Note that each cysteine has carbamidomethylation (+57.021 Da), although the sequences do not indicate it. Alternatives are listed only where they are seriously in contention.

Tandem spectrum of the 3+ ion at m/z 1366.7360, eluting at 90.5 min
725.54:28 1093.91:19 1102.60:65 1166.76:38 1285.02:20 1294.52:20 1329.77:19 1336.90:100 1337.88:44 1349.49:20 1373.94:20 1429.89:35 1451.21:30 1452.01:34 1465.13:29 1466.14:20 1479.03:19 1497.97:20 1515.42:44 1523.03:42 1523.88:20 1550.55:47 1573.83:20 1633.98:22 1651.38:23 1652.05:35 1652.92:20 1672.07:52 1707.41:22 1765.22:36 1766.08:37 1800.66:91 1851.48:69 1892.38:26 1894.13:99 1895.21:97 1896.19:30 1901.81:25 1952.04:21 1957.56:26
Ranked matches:
  ALIVTADANEAVALSARN(+0.98)IPGVTVVEAN(+0.98)GINVLDVVNHEK: low
  ALIVTADANEAVALSARNIPGVTVVEAN(+0.98)GINVLDVVNHEK via the M+1 peak: very low
  ALIVTADAN(+0.98)EAVALSARNIPGVTVVEAN(+0.98)GINVLDVVNHEK: very low
From protein: Large ribosomal subunit protein uL4 (rplD, P42921)
Labelled peaks, taking the likeliest candidate:
725.54 28 y6
1093.91 19 y21-H2O 2+
1102.60 65 y21 2+
1166.76 38 y10
1285.02 20 ?
1294.52 20 ?
1329.77 19 ?
1336.90 100 y12
1337.88 44 y12 iso1
1349.49 20 ?
1373.94 20 y26 2+
1429.89 35 ?
1451.21 30 ?
1452.01 34 y13
1465.13 29 ?
1466.14 20 ?
1479.03 19 ?
1497.97 20 ?
1515.42 44 y29 2+
1523.03 42 y14
1523.88 20 ?
1550.55 47 ?
1573.83 20 b32 2+
1633.98 22 y15-H2O
1651.38 23 ?
1652.05 35 y15
1652.92 20 y15 iso1
1672.07 52 ?
1707.41 22 ?
1765.22 36 ?
1766.08 37 ?
1800.66 91 ?
1851.48 69 y36 2+
1892.38 26 y37-H2O 2+
1894.13 99 ?
1895.21 97 ?
1896.19 30 ?
1901.81 25 ?
1952.04 21 ?
1957.56 26 y38 2+

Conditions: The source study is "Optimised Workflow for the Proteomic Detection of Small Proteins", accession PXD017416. Species of origin: Bacillus subtilis subsp. subtilis str. 168. The sample: strain: 168 trp+; material: cells (intracellular proteins); extract: Lys-C digest; method: LTQ Orbitrap Elite, CID. Acquired with CID fragmentation. Expect fragment mass errors of up to 0.5 m/z.